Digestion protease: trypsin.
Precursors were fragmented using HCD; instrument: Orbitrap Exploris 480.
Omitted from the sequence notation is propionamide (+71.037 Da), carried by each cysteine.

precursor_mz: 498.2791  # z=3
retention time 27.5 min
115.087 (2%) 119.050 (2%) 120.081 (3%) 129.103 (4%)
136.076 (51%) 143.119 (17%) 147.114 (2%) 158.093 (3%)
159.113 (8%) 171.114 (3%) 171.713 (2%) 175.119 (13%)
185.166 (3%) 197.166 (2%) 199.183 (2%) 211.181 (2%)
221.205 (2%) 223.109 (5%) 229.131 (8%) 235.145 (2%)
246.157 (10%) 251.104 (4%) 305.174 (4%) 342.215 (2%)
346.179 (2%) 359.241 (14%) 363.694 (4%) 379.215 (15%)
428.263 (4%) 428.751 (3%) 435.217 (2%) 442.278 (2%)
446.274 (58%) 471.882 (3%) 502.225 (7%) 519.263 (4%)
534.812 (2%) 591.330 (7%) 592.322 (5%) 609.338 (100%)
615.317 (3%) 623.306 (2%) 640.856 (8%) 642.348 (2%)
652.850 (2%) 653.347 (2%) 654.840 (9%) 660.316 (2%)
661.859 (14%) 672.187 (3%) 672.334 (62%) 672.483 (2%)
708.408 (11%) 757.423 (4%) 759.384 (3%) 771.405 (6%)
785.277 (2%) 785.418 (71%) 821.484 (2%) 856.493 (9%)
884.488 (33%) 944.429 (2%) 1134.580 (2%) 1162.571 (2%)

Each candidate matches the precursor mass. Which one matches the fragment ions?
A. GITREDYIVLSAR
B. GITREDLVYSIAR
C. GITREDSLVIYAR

(B)

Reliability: near certain
Explained peaks: 136.076 [Imm-Y]; 143.119 [a2]; 158.093 [y1-NH3]; 171.114 [b2]; 175.119 [y1]; 223.109 [internal-YS-CO]; 229.131 [y2-NH3]; 246.157 [y2]; 251.104 [internal-YS]; 305.174 [y5++]; 342.215 [y3-NH3]; 359.241 [y3]; 428.263 [b4]; 446.274 [y4]; 502.225 [internal-TRED]; 591.330 [y5-H2O]; 609.338 [y5]; 652.850 [y11-H2O++]; 653.347 [y11-NH3++]; 661.859 [y11++]; 672.334 [b6]; 708.408 [y6]; 757.423 [a7]; 785.418 [b7]; 821.484 [y7]; 856.493 [a8]; 884.488 [b8]; 1134.580 [b10]